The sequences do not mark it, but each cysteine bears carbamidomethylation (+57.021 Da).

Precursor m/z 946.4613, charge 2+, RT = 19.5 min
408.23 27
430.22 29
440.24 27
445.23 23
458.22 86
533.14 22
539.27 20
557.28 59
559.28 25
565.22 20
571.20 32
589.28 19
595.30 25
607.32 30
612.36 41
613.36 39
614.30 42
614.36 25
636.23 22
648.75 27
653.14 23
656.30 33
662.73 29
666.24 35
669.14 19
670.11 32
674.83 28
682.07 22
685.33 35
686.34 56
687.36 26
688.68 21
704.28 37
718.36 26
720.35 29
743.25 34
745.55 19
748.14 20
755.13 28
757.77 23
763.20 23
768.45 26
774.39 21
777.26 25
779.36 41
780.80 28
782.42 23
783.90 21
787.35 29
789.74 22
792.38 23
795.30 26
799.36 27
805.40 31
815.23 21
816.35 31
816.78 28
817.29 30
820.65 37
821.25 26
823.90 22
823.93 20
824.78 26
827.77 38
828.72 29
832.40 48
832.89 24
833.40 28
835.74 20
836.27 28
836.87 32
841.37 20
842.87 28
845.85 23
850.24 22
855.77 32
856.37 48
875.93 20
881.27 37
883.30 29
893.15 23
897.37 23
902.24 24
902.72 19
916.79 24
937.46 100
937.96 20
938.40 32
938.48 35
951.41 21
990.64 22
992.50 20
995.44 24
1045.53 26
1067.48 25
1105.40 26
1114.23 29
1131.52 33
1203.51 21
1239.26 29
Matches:
- AAGEEVGAGGGPGGGRPGAGTPL | very strong
Modified residues: none
Calculated monoisotopic mass: 1890.9184 Da
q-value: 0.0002
Protein's organism: Homo sapiens
Observed mass: 1890.908 Da
Order not shown by the fragments: A1-V6, P12-G14, P17-L23
Annotated peaks: a5 = 430.22, b5-H2O or y5-H2O = 440.24, b5 or y5 = 458.22, b6-H2O = 539.27, b6 = 557.28, y7 = 612.36, b7 = 614.30, b8 = 685.33, y8 = 768.45, b10 = 799.36, b11 = 856.37, prec-H2O^2 = 937.46, b13-H2O = 992.50, b14 = 1067.48

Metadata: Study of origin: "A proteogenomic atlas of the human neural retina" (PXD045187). Organism(s): Homo sapiens. Conditions of this sample: material: neural retina; clinical group: healthy (no visual impairment). Digested with chymotrypsin. Measurements were performed with timsTOF Pro 2 as the instrument. Fragment masses are of low resolution, good to about 0.5 m/z.